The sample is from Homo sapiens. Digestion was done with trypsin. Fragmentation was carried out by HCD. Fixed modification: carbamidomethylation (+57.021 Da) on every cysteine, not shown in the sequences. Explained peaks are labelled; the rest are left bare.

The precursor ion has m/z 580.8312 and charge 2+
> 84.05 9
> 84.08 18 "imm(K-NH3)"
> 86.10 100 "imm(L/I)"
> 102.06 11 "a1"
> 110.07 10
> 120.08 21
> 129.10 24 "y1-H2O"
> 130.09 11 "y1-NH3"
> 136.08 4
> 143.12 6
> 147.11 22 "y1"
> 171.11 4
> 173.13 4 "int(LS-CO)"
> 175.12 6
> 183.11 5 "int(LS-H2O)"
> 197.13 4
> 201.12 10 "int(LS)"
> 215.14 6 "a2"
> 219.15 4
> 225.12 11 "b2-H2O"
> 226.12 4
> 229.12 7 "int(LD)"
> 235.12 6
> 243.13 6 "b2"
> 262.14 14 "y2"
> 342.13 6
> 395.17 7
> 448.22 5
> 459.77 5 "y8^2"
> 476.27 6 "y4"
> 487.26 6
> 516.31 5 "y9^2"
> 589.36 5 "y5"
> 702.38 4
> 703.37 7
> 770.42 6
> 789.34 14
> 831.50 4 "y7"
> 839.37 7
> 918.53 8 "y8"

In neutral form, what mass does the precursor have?
1159.648 Da, i.e. (m/z − 1.00728) × 2.

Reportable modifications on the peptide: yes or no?
Yes, this peptide carries acetylation on the N-terminus.

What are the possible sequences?
* [+42.0106]-SLSNKLTLDK, probability 0.99

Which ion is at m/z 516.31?
Ion y9^2 is the peak at m/z 516.31: the last 9 residues (LSNKLTLDK), charge 2+.

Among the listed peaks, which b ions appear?
b2.

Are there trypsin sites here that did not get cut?
Count: 1. Location: after K5.

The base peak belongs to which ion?
m/z 86.10 = imm(L/I); the immonium ion of leucine or isoleucine.